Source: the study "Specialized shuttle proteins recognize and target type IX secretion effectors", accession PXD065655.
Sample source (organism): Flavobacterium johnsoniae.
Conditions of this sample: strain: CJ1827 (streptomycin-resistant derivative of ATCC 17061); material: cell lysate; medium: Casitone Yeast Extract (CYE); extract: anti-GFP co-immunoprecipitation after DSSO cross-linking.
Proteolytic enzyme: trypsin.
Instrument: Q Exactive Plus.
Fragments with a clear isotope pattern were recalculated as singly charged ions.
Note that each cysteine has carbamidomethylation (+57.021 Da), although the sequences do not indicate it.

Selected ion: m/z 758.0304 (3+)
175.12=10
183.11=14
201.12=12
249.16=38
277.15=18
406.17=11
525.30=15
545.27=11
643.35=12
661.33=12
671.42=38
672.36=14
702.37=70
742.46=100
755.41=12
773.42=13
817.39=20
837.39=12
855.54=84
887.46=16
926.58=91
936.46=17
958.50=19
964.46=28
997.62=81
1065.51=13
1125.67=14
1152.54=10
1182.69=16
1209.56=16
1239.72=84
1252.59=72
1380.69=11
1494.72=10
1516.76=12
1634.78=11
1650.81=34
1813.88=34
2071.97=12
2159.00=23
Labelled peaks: none made
Best candidate: not identified